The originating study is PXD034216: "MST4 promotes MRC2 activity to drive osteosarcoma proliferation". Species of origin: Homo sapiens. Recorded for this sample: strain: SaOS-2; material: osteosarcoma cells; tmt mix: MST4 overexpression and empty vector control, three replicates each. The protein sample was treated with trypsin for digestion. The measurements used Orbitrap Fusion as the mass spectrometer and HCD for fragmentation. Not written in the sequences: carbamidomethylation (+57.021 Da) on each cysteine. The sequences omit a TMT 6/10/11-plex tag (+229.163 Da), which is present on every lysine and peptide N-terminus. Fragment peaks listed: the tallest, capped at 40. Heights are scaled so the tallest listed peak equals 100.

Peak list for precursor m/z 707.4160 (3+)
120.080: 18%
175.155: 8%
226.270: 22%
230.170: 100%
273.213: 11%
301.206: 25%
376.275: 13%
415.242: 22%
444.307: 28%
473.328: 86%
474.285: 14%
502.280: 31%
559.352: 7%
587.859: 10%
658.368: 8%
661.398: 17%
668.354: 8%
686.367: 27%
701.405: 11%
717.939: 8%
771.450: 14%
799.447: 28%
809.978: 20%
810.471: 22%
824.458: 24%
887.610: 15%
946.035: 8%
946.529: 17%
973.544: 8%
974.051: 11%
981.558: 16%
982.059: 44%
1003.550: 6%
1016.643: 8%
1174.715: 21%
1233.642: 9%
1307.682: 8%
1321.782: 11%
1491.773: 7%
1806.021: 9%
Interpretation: ANSPSLFGTEGKPK, very strong, 99%
Modified residues: only the fixed ones
Molecular formula: C87[13C]12H161N20[15N]3O27
Mass error: +0.7 ppm
Backbone bonds with an ion: 11 of 13
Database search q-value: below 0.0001
From protein: SH3 domain-containing kinase-binding protein 1 (SH3KBP1, Q96B97)
Residues: 585-598
Organism: Homo sapiens
Observed mass: 2119.226 Da
Fragment ions:
- 376.275: y1
- 473.328: y2
- 887.610: y4
- 444.307: y4++
- 1016.643: y5
- 559.352: y6++
- 1174.715: y7
- 587.859: y7++
- 1321.782: y8
- 661.398: y8++
- 717.939: y9++
- 809.978: y11++
- 301.206: b1
- 415.242: b2
- 502.280: b3
- 686.367: b5
- 799.447: b6
- 946.529: b7
- 1003.550: b8
- 1233.642: b10
- 824.458: b12++
- 668.354: b5-H2O
- 273.213: a1
- 474.285: a3
- 658.368: a5
- 771.450: a6
- 701.405: precursor-H2O+++
- 120.080: imm F
- 230.170: tag ion